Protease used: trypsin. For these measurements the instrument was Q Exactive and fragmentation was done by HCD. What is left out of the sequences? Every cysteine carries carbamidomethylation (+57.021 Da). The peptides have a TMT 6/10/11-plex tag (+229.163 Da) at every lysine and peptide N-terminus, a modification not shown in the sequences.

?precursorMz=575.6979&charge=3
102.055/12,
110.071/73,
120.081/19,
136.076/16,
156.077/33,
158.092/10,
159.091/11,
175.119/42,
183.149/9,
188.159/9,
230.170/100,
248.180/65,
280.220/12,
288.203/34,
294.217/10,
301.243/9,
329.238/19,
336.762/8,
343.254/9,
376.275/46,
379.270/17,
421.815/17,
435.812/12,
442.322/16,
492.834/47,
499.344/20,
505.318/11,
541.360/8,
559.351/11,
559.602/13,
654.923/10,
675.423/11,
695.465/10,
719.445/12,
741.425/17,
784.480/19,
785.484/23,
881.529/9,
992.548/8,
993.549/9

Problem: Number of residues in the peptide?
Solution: It has 11 residues.

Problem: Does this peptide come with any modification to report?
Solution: None to report.

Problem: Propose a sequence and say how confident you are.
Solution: KLGLNPLNELR [near certain]

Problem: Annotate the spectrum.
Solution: {"230.17": "tag ion", "492.83": "b5++", "175.12": "y1", "288.20": "y2", "379.27": "b3++", "741.43": "y6", "435.81": "b4++", "719.45": "b9++", "102.06": "immonium E", "294.22": "b1++", "158.09": "y1-NH3", "654.92": "b8++", "541.36": "b6++"}

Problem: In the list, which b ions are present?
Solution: b1, b3, b4, b5, b6, b8 and b9.

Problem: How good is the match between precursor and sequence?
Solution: The calculated value is m/z 575.6978, and the resulting error is +0.3 ppm.

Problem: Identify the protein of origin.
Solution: Tpd52 like 2b (I3KC69), residues 40 to 50; number of other genes with the same peptide: 2.